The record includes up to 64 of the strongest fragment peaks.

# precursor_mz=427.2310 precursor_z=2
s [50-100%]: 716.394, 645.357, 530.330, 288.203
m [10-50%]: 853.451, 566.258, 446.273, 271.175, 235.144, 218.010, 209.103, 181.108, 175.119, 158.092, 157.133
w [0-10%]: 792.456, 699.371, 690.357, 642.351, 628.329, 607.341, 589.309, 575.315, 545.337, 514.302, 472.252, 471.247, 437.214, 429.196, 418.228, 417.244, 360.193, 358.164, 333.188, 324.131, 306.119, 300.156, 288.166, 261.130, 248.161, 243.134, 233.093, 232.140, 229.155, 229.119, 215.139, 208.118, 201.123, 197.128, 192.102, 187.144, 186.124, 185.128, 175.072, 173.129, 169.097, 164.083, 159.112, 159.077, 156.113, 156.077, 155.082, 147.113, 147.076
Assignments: {"y1 +R": 175.119, "y2 +I": 288.203, "y3 +E": 417.244, "y4 +L": 530.330, "y5 +D": 645.357, "y6 +A": 716.394, "b2 +HA": 209.103, "b3 +D": 324.131, "b4 +L": 437.214, "b5 +E": 566.258, "y1-17": 158.092, "y2-17": 271.175, "y5-17": 628.329, "y6-17": 699.371, "b3-18": 306.119, "a2": 181.108, "parent-18(2+)": 418.228, "parent": 853.451, "DL-28 internal": 201.123, "LE-28 internal": 215.139, "DL internal": 229.119, "LE internal": 243.134, "ADL internal": 300.156, "ADLE internal": 429.196, "DLEI internal": 471.247}
ID: HADLEIR
Match confidence: 99%
Modifications: none | Chemical formula: C36H60N12O12 | Calculated monoisotopic mass: 852.4454 Da | Error: +2.4 ppm | Share of listed intensity explained: 73% | Bonds covered: 6 of 6 | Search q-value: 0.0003 | Source protein: Major vault protein (MVP, Q14764) | Protein positions: 85-91 | Precursor neutral mass: 852.447 Da | Order taken from the database: none

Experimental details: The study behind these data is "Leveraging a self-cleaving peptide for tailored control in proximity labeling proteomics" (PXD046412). The origin of the sample is Homo sapiens. Digestion: trypsin. The instrument was Q Exactive HF. Note that fragments of known charge are reported as if singly charged.